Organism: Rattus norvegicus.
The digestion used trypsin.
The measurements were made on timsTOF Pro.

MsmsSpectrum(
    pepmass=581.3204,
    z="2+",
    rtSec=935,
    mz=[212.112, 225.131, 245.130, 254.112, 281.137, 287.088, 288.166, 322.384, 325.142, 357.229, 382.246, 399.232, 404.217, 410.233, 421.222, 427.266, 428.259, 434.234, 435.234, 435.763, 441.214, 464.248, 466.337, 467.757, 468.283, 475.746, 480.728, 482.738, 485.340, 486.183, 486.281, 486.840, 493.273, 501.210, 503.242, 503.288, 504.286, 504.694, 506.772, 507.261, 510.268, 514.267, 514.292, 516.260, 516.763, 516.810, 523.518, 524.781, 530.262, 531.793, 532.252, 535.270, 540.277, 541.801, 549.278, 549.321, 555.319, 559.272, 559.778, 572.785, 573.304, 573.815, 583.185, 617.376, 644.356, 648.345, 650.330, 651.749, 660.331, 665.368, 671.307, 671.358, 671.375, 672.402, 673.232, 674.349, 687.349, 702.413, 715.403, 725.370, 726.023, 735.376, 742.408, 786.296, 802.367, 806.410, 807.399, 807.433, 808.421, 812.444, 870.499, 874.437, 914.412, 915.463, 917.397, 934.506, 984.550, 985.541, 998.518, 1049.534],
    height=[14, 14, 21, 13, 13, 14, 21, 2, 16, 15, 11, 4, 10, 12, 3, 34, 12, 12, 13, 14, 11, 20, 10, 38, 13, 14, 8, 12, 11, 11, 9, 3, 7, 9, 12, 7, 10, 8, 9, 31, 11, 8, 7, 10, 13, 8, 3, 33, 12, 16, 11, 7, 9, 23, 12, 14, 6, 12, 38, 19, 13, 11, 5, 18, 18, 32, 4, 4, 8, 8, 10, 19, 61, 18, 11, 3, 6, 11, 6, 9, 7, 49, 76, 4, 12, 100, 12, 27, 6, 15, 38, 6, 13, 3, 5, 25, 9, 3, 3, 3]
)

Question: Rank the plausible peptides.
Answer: {"LNKASVNM[Oxidation]LR": "secure"}

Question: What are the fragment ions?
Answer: b(4)-NH3 410.233; b(4) 427.266; y(3) 435.234; y(8)^2 467.757; b(5) 514.292; y(9)-NH3^2 516.260; y(9)^2 524.781; y(4)-NH3 532.252; y(4) 549.278; precursor-CH4SO^2 549.321; y(5) 648.345; y(6)-CH4SO 671.375; y(6) 735.376; y(7) 806.410; b(8) 874.437; y(8) 934.506; y(9)-CH4SO 984.550